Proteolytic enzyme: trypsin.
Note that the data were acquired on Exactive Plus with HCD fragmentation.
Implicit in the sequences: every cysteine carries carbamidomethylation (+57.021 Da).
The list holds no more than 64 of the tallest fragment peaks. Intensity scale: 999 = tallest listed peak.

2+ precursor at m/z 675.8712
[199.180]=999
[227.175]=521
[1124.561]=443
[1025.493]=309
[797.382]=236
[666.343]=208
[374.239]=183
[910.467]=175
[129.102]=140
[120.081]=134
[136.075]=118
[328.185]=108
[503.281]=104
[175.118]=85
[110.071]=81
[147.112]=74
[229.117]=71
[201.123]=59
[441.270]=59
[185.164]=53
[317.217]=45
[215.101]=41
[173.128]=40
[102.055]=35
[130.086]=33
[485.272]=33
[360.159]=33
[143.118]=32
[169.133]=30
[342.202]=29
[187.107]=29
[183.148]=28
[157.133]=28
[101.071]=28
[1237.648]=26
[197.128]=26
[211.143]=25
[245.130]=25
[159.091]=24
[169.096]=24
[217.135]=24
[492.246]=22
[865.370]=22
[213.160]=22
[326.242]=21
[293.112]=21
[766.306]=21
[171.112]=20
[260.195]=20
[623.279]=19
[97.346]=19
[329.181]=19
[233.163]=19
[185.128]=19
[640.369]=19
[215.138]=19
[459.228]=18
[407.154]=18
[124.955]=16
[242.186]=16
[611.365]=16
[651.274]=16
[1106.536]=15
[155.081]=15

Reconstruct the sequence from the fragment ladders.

The precursor ion (m/z 675.8712, charge 2+) has a neutral mass of 1349.728 Da.

Beginning at water plus a proton (19.018), read the y ions from the C-terminus:
y1 147.112: +128.094 = K
y2 260.195: +113.083 = L/I
y3 317.217: +57.022 = G
y4 374.239: +57.022 = G
y5 503.281: +129.042 = E
y6 666.343: +163.062 = Y
y7 797.382: +131.039 = M
y8 910.467: +113.085 = L/I
y9 1025.493: +115.026 = D
y10 1124.561: +99.068 = V
y11 1237.648: +113.087 = L/I
Step from the last y ion to MH+: 113.09 = L/I

b ions in order from the N-terminus, measured from a proton (1.007):
b2 227.175: +226.168 = a mass that would fit L/I + L/I
b3 326.242: +99.067 = V
b4 441.270: +115.028 = D

Assigned peptide LIVDLMYEGGIK, theoretical mass 1349.726 Da. The steps do not tell L from I, so the letters chosen there are not shown by the ladders.

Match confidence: high, 99%
Peak annotations: 147.112 is y1 | 260.195 is y2 | 317.217 is y3 | 374.239 is y4 | 503.281 is y5 | 666.343 is y6 | 797.382 is y7 | 910.467 is y8 | 1025.493 is y9 | 1124.561 is y10 | 1237.648 is y11 | 227.175 is b2 | 326.242 is b3 | 441.270 is b4 | 129.102 is y1-H2O | 130.086 is y1-NH3 | 242.186 is y2-H2O | 485.272 is y5-H2O | 199.180 is a2 | 143.118 is int. GI-CO | 171.112 is int. GI | 185.164 is int. IV-CO | 187.107 is int. VD-CO | 201.123 is int. DL-CO | 213.160 is int. IV | 215.101 is int. VD | 217.135 is int. LM-CO | 229.117 is int. DL | 245.130 is int. LM | 293.112 is int. YE | 328.185 is int. IVD | 360.159 is int. DLM | 407.154 is int. YEGG | 459.228 is int. VDLM | 102.055 is Imm-E | 136.075 is Imm-Y